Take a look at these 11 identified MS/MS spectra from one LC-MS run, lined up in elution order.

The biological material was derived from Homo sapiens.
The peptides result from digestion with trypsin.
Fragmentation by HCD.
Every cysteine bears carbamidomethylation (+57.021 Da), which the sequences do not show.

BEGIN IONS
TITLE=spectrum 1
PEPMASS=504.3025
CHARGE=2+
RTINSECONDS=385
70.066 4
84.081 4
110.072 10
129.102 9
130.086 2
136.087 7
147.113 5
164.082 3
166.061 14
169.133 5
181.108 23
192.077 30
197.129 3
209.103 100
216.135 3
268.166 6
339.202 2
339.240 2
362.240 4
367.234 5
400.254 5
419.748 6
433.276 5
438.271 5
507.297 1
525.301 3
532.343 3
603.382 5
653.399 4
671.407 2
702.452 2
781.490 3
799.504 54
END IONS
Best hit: AHPVAVASKK
Match confidence: 0.99
Assignments: imm. P 70.066 | imm. K-NH3 84.081 | imm. H 110.072 | y_1-H2O 129.102 | y_1-NH3 130.086 | y_1 147.113 | internal-PV-CO 169.133 | a_2 181.108 | internal-PV 197.129 | b_2 209.103 | internal-SK 216.135 | internal-PVA 268.166 | y_3 362.240 | internal-PVAV 367.234 | y_8^2 400.254 | y_4 433.276 | internal-PVAVA 438.271 | internal-PVAVAS 525.301 | y_5 532.343 | y_6 603.382 | y_7 702.452 | y_8-H2O 781.490 | y_8 799.504

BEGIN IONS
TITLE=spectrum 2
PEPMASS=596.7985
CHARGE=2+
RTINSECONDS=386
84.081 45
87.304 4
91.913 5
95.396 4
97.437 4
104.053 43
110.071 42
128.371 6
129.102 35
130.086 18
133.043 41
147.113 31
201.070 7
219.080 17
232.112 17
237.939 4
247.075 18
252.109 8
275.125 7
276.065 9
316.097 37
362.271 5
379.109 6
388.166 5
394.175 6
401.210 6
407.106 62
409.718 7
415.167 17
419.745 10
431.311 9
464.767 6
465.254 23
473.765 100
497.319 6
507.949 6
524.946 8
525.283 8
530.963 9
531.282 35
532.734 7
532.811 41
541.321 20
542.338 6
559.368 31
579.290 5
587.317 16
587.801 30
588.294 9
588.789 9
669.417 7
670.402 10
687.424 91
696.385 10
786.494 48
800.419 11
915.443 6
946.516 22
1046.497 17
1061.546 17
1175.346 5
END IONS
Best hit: MDCVQQRKK
Match confidence: 0.99
Assignments: imm. K-NH3 84.081 | imm. M 104.053 | y_1-H2O 129.102 | y_1-NH3 130.086 | imm. C(cam) 133.043 | y_1 147.113 | a_2 219.080 | b_2 247.075 | internal-DC 276.065 | a_3 379.109 | internal-CVQ 388.166 | b_3 407.106 | y_3 431.311 | y_7-NH3^2 465.254 | y_7^2 473.765 | y_8^2 531.282 | internal-QQRK 541.321 | y_4-NH3 542.338 | y_4 559.368 | p-H2O^2 587.801 | p-NH3^2 588.294 | y_5-NH3 670.402 | y_5 687.424 | y_6 786.494 | y_7 946.516 | b_8 1046.497 | y_8 1061.546

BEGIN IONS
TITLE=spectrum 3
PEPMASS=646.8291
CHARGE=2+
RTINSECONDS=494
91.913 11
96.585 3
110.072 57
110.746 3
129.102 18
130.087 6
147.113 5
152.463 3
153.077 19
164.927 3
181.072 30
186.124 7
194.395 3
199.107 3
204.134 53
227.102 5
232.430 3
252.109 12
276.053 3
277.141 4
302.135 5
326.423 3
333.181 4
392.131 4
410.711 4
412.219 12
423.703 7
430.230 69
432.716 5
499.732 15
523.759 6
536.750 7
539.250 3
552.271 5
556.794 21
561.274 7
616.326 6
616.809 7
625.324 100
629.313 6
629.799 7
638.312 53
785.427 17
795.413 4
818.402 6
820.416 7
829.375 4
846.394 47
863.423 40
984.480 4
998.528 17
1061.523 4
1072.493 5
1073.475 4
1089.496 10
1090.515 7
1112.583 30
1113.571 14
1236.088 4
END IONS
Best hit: [Carbamyl]-HNNVRAQPEGK
Match confidence: 0.99
Assignments: imm. H 110.072 | y_1-H2O 129.102 | y_1-NH3 130.087 | y_1 147.113 | a_1 153.077 | b_1 181.072 | y_2-H2O 186.124 | internal-PE-CO 199.107 | y_2 204.134 | internal-PE 227.102 | b_3-NH3 392.131 | y_4-H2O 412.219 | b_7-NH3^2 423.703 | y_4 430.230 | b_9-NH3^2 536.750 | y_10^2 556.794 | p-NH3^2 638.312 | y_7 785.427 | b_7-NH3 846.394 | b_7 863.423 | b_9-NH3 1072.493 | y_10 1112.583

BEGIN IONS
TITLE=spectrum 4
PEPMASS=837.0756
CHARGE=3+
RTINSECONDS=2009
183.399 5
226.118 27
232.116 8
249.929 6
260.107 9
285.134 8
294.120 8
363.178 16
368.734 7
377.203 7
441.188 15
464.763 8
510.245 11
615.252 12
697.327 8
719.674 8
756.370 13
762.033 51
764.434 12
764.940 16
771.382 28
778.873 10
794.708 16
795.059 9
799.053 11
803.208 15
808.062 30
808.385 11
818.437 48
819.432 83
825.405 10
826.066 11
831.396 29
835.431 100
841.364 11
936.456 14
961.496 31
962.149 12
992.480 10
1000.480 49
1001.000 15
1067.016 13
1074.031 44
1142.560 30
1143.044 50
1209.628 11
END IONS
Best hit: PQHFQSDPEVASLPRRDGDTEK
Match confidence: 0.90
Assignments: b_2 226.118 | b_3 363.178 | y_3 377.203 | b_4 510.245 | y_20^3 762.033 | p-NH3^3 831.396 | y_15^2 835.431 | y_17^2 936.456 | y_18^2 1000.480 | b_18-NH3^2 1001.000 | b_19^2 1067.016 | y_19^2 1074.031 | y_20^2 1142.560

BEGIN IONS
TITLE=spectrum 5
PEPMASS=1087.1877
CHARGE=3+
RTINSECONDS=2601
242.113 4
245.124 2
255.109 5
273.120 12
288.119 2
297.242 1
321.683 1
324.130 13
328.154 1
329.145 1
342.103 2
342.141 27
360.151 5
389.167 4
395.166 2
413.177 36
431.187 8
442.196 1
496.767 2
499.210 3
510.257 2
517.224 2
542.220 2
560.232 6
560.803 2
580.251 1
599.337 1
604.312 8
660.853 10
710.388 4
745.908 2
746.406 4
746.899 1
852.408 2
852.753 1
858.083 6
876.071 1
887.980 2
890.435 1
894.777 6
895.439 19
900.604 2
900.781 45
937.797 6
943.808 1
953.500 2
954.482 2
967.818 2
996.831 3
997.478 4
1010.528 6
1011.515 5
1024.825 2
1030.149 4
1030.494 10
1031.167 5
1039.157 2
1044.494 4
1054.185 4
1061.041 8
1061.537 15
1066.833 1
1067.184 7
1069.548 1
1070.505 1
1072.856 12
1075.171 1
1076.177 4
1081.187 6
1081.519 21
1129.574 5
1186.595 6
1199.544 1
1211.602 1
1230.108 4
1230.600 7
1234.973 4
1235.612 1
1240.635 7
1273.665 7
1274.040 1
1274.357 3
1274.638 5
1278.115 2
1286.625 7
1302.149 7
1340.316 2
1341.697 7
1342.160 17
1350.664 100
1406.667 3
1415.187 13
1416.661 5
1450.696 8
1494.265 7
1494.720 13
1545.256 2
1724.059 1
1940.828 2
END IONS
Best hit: [Carbamyl]-GATSAEPGSSNHTNMGNLAVLSQGNTSSSRRK
Match confidence: 0.99
Assignments: internal-PGS 242.113 | a_3 245.124 | b_3-H2O 255.109 | b_3 273.120 | internal-SAE 288.119 | internal-PGSS 329.145 | b_4-H2O 342.141 | b_4 360.151 | internal-TSAE 389.167 | b_5-H2O 413.177 | b_5 431.187 | y_9^2 496.767 | b_6-H2O 542.220 | b_6 560.232 | y_10^2 560.803 | internal-PGSSNH 580.251 | y_11^2 604.312 | y_12^2 660.853 | y_13^2 710.388 | y_14^2 745.908 | y_17^2 887.980 | y_18^2 953.500 | y_19^2 1010.528 | y_20^2 1061.041 | y_20^2 13C 1061.537 | p-H2O^3 1081.187 | p-NH3^3 1081.519 | y_21^2 1129.574 | y_22^2 1186.595 | y_23^2 1230.108 | y_23^2 13C 1230.600 | y_25^2 1302.149 | y_26-NH3^2 1342.160 | y_26^2 1350.664 | y_27-NH3^2 1406.667 | y_27^2 1415.187 | y_28^2 1450.696

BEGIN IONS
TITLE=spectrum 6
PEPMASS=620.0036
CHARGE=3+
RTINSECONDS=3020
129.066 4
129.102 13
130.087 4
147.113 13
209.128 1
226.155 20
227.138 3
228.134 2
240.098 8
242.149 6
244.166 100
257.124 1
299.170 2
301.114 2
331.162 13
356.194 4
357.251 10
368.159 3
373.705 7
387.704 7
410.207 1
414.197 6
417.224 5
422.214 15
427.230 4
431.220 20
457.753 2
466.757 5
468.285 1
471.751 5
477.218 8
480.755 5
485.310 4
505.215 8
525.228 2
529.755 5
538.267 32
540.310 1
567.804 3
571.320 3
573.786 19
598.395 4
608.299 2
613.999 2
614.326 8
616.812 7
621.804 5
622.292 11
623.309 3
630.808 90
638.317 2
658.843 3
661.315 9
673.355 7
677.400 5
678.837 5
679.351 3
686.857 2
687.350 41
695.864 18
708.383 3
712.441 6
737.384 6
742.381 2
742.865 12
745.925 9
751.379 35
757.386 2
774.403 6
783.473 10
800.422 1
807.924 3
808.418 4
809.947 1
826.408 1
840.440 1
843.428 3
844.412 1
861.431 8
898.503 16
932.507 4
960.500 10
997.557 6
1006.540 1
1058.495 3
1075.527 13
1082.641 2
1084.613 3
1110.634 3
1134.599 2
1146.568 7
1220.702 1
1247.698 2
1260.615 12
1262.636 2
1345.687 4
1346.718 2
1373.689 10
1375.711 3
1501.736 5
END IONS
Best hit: [Gln->pyro-Glu]-QQQHRLSVDANLQIPK
Match confidence: 0.99
Assignments: y_1-H2O 129.102 | y_1-NH3 130.087 | y_1 147.113 | y_2-H2O 226.155 | y_2-NH3 227.138 | internal-NL 228.134 | b_2 240.098 | internal-LQ 242.149 | y_2 244.166 | internal-QQ 257.124 | internal-ANL 299.170 | internal-DAN 301.114 | b_5^2 331.162 | internal-NLQ 356.194 | y_3 357.251 | b_3 368.159 | b_6^2 387.704 | internal-DANL 414.197 | b_7-H2O^2 422.214 | internal-ANLQ 427.230 | b_7^2 431.220 | y_4-NH3 468.285 | b_8-H2O^2 471.751 | a_4 477.218 | b_8^2 480.755 | y_4 485.310 | b_4 505.215 | b_9-NH3^2 529.755 | b_9^2 538.267 | b_10^2 573.786 | y_5 598.395 | p-H2O^3 613.999 | p-NH3^3 614.326 | b_11-H2O^2 621.804 | b_11-NH3^2 622.292 | b_11^2 630.808 | b_5 661.315 | y_12^2 677.400 | b_12-NH3^2 678.837 | b_12^2 687.350 | y_6 712.441 | b_13-H2O^2 742.381 | b_13-NH3^2 742.865 | y_13^2 745.925 | b_13^2 751.379 | b_6 774.403 | y_7 783.473 | b_14^2 807.924 | y_14^2 809.947 | b_7-H2O 843.428 | b_7-NH3 844.412 | b_7 861.431 | y_8 898.503 | a_8 932.507 | b_8 960.500 | y_9 997.557 | b_9-NH3 1058.495 | b_9 1075.527 | y_10 1084.613 | b_10 1146.568 | b_11 1260.615 | b_12 1373.689 | b_13 1501.736

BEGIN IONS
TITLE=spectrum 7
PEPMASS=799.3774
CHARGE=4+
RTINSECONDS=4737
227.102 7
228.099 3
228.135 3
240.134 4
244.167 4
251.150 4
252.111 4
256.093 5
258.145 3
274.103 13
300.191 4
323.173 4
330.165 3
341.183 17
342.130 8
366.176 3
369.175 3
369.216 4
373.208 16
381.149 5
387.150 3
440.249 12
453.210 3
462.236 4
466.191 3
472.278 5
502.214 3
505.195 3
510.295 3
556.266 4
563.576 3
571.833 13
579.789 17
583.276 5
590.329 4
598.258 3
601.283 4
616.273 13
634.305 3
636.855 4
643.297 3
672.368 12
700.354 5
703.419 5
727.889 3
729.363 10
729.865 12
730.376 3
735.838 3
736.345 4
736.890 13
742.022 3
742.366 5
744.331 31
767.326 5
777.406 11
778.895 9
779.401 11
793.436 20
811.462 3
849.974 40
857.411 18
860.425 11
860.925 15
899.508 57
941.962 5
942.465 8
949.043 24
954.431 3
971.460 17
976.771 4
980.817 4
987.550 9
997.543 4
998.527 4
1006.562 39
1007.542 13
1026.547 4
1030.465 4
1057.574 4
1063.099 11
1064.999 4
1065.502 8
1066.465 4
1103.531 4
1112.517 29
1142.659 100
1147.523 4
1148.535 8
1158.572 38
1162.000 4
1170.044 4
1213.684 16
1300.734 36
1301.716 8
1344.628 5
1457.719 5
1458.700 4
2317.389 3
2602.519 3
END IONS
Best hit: LHDSYQLNPDEYYVLADPWRQEWEK
Match confidence: 0.99
Assignments: b_2 251.150 | y_2-H2O 258.145 | internal-PDE 342.130 | b_3 366.176 | b_4 453.210 | y_3 462.236 | internal-PDEY 505.195 | y_8^2 579.789 | b_5-H2O 598.258 | b_5 616.273 | y_11^2 729.363 | y_11^2 13C 729.865 | y_17^3 742.022 | b_6 744.331 | internal-PDEYYV 767.326 | y_12^2 778.895 | y_12^2 13C 779.401 | b_7 857.411 | y_13^2 860.425 | y_13^2 13C 860.925 | y_14^2 941.962 | y_14^2 13C 942.465 | b_8-NH3 954.431 | b_8 971.460 | p^3 1065.502 | y_17^2 1112.517 | y_8 1158.572 | y_10 1344.628 | y_11 1457.719
Probable second peptide in the scan: GDTLDVVLLEAREPLSSINTQK, charge 3, m/z 800.10; its peaks: b_3 274.103 | b_5 502.214 | b_6 601.283 | b_7 700.354 | y_7 777.406 | y_9 987.550

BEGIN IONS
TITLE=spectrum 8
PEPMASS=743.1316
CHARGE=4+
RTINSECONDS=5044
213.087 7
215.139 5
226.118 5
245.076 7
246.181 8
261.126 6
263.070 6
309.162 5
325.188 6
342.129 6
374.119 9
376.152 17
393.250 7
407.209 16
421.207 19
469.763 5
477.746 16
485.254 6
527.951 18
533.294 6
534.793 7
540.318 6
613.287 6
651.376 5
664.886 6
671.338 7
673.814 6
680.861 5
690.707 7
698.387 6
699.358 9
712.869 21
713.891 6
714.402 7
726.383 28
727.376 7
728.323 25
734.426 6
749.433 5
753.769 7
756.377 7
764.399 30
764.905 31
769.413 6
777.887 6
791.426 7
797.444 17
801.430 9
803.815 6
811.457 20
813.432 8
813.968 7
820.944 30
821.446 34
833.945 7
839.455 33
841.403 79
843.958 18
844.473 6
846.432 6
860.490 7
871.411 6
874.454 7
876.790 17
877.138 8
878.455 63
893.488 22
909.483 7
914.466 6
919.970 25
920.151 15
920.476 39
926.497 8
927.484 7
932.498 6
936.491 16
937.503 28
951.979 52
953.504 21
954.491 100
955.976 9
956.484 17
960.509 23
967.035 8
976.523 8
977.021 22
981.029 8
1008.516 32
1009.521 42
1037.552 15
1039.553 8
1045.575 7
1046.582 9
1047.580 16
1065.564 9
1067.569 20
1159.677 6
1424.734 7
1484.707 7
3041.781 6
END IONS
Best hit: DPETREIILM[Oxidation]DLVRPQDTYQFFVK
Match confidence: 0.99
Assignments: b_2 213.087 | internal-PQ 226.118 | y_2 246.181 | internal-LM[Oxidation] 261.126 | internal-M[Oxidation]D 263.070 | b_3 342.129 | internal-LM[Oxidation]D 376.152 | y_3 393.250 | b_7^2 421.207 | b_8^2 477.746 | y_4 540.318 | internal-PETREI 726.383 | b_6 728.323 | y_12^2 764.399 | y_12^2 13C 764.905 | y_13^2 820.944 | y_13^2 13C 821.446 | b_7 841.403 | y_21^3 876.790 | y_14^2 878.455 | y_7-H2O 914.466 | y_15-CH4SO^2 919.970 | y_15-CH4SO^2 13C 920.476 | a_8 926.497 | y_7 932.498 | b_8-H2O 936.491 | y_15^2 951.979 | b_8 954.491 | y_16-CH4SO^2 976.523 | y_16^2 1008.516 | b_9 1067.569

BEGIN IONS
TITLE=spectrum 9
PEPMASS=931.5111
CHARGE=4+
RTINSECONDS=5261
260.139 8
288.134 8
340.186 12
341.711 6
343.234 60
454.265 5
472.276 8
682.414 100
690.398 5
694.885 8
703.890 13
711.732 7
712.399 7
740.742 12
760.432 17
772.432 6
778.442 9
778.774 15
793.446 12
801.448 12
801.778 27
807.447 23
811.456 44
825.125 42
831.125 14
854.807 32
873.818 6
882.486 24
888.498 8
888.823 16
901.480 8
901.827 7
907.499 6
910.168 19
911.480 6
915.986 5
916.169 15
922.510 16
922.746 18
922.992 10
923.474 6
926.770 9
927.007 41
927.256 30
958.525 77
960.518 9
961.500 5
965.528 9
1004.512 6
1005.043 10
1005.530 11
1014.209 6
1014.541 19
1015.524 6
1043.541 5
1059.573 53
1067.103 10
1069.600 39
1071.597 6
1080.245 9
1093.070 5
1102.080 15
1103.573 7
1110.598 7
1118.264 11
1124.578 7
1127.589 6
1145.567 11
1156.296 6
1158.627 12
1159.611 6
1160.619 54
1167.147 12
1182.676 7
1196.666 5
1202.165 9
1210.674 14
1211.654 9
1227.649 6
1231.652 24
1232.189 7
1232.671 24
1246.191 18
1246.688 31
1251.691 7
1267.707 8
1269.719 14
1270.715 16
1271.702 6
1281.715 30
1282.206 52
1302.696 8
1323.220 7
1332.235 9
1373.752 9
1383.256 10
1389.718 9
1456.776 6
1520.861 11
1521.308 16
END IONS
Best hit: ASVLLGSRGLDISHISQRLESLSAATTFEPLEPVK picked at isotope +1
Match confidence: 0.90
Assignments: internal-EPL 340.186 | y_6^2 341.711 | y_3 343.234 | y_4-H2O 454.265 | y_4 472.276 | y_6 682.414 | b_14-H2O^2 694.885 | b_14^2 703.890 | b_20^3 711.732 | b_21^3 740.742 | b_15^2 760.432 | b_22^3 778.442 | b_22^3 13C 778.774 | y_7-H2O 793.446 | b_23^3 807.447 | y_7 811.456 | b_24^3 831.125 | b_25^3 854.807 | b_26^3 888.498 | p-H2O^4 926.770 | p-NH3^4 927.007 | p-NH3^4 13C 927.256 | y_8 958.525 | b_29^3 1014.209 | b_29^3 13C 1014.541 | y_9 1059.573 | b_20^2 1067.103 | b_11 1069.600 | y_30^3 1080.245 | y_20-H2O^2 1093.070 | y_20^2 1102.080 | b_21^2 1110.598 | y_21^2 1158.627 | b_33^3 1159.611 | y_10 1160.619 | b_22^2 1167.147 | b_12 1182.676 | b_23-NH3^2 1202.165 | b_23^2 1210.674 | y_11 1231.652 | b_24^2 1246.191 | b_24^2 13C 1246.688 | b_13-H2O 1251.691 | b_13 1269.719 | b_13 13C 1270.715 | b_25^2 1281.715 | b_25^2 13C 1282.206 | y_12 1302.696 | b_26-H2O^2 1323.220 | b_26^2 1332.235 | b_27-H2O^2 1373.752 | y_13 1389.718

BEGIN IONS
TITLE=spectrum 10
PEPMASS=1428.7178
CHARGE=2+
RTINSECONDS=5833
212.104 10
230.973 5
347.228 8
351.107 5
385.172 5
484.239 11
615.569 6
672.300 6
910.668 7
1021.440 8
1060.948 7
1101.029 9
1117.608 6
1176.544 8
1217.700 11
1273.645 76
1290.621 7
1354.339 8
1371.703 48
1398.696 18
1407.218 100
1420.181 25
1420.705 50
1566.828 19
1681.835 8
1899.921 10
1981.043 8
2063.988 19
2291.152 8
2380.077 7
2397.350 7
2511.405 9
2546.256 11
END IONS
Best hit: [Carbamyl]-APVPTGEVYFADSFDRGTLSGWILSK
Match confidence: 0.90
Assignments: b_2 212.104 | y_3 347.228 | internal-PTGE 385.172 | internal-PTGEV 484.239 | y_11 1217.700 | y_23^2 1273.645 | b_12 1290.621 | y_25^2 1371.703 | p-NH3^2 1420.181 | y_14 1566.828 | y_15 1681.835 | y_20 2291.152 | b_22-NH3 2380.077 | y_23 2546.256

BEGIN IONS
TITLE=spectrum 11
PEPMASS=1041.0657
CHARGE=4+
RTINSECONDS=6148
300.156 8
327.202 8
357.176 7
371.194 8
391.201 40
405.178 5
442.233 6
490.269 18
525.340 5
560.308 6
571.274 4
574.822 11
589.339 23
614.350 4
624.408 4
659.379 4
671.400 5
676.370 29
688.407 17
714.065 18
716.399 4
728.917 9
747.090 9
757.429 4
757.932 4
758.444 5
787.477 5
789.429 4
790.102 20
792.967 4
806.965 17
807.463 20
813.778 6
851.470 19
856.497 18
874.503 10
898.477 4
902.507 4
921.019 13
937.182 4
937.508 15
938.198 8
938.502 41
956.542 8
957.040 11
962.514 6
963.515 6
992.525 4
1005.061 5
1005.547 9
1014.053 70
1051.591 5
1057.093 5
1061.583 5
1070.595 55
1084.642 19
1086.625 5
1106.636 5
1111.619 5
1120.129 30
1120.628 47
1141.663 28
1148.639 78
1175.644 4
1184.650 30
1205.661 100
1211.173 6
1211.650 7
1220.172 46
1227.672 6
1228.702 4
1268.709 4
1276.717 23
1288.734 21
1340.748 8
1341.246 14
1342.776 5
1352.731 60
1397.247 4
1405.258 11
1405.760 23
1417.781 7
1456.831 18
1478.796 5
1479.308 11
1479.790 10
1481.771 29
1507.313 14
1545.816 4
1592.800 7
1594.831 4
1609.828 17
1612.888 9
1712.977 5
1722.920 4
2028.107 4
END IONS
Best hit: TPASPVVHIRGLIDGVVEADLVEALQEFGPISYVVVM[Oxidation]PK
Match confidence: 0.99
Assignments: internal-VEA 300.156 | y_3-CH4SO 327.202 | b_4 357.176 | internal-LQE 371.194 | y_3 391.201 | internal-QEF 405.178 | internal-EALQ 442.233 | y_4 490.269 | y_5-CH4SO 525.340 | internal-PISYV 560.308 | y_10^2 574.822 | y_5 589.339 | b_18^3 614.350 | y_6-CH4SO 624.408 | internal-PISYVV 659.379 | b_13^2 671.400 | b_20^3 676.370 | y_6 688.407 | b_21^3 714.065 | b_14^2 728.917 | b_22^3 747.090 | b_15^2 757.429 | b_15^2 13C 757.932 | y_7-CH4SO 787.477 | b_8 789.429 | b_23^3 790.102 | b_16^2 806.965 | b_16^2 13C 807.463 | b_24^3 813.778 | y_7 851.470 | b_17^2 856.497 | y_8-CH4SO 874.503 | b_9 902.507 | b_18^2 921.019 | b_27^3 937.182 | y_8 938.502 | b_19^2 956.542 | b_19^2 13C 957.040 | b_20-NH3^2 1005.547 | b_20^2 1014.053 | y_9 1051.591 | b_21-H2O^2 1061.583 | b_21^2 1070.595 | y_10-CH4SO 1084.642 | b_22-NH3^2 1111.619 | b_22^2 1120.129 | b_22^2 13C 1120.628 | y_11-CH4SO 1141.663 | y_10 1148.639 | b_23-H2O^2 1175.644 | b_23^2 1184.650 | y_11 1205.661 | b_24-H2O^2 1211.173 | b_24-NH3^2 1211.650 | b_24^2 1220.172 | b_25^2 1276.717 | y_12-CH4SO 1288.734 | b_26^2 1340.748 | b_26^2 13C 1341.246 | y_12 1352.731 | b_27^2 1405.258 | b_27^2 13C 1405.760 | y_13-CH4SO 1417.781 | b_14 1456.831 | b_28^2 1478.796 | b_28^2 13C 1479.308 | y_13 1481.771 | b_29^2 1507.313 | y_14-NH3 1592.800 | y_14 1609.828 | y_15 1722.920